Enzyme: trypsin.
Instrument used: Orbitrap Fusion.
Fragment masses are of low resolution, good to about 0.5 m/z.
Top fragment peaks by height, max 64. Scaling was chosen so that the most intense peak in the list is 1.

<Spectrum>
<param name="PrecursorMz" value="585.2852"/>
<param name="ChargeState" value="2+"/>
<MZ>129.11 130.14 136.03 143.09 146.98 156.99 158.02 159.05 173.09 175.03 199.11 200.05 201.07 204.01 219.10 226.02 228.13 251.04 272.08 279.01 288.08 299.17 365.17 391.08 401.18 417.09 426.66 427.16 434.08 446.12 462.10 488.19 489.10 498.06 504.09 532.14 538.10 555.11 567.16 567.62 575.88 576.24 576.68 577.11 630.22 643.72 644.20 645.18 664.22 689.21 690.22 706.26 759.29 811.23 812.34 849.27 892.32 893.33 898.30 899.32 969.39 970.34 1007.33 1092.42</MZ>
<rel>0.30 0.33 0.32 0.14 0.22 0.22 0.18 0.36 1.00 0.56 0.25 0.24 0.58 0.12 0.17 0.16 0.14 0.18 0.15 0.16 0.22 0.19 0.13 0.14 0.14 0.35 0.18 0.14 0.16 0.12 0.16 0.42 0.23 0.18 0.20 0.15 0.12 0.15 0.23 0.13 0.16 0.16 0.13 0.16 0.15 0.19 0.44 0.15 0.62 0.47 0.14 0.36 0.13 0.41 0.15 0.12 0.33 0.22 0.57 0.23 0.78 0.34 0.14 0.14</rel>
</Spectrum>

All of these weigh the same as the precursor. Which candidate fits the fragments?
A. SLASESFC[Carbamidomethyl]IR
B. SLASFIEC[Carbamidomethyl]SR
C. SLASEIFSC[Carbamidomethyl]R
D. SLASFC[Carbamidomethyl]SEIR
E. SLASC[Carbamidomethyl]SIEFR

D: SLASFC[Carbamidomethyl]SEIR.

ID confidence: secure, 99%
Labelled peaks: y1-H2O (156.99), a2 (173.09), y1 (175.03), b2 (201.07), b3 (272.08), y2 (288.08), y3 (417.09), b5-H2O (488.19), y4 (504.09), p-H2O^2 (576.24), y5 (664.22), y6 (811.23), y6 M+1 (812.34), y7 (898.30), y7 M+1 (899.32), y8 (969.39), y8 M+1 (970.34)